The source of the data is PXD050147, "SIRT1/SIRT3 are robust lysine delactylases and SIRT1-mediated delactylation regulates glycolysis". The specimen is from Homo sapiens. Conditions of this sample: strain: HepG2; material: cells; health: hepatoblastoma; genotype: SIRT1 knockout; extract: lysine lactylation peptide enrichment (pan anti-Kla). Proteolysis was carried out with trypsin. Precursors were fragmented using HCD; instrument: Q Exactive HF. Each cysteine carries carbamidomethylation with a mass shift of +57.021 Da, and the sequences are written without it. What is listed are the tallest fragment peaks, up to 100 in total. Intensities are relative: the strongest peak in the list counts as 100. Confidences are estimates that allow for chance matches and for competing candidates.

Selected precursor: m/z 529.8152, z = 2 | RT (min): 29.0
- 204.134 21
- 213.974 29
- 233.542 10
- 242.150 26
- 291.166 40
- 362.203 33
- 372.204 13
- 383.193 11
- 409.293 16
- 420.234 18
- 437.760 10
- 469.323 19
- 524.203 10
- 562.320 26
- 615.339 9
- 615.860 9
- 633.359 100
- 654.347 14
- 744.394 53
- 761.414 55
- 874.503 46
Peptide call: ALLQAK[+72.0211]ASGK
Reliability: moderate
Labelled peaks:
- y2, 204.134
- y3, 291.166
- y4, 362.203
- y5, 562.320
- y6, 633.359
- y7, 761.414
- y8, 874.503
- y8++, 437.760
- y6-H2O, 615.339
- y7-NH3, 744.394
- y7-H2O++, 372.204
- int(LQ), 242.150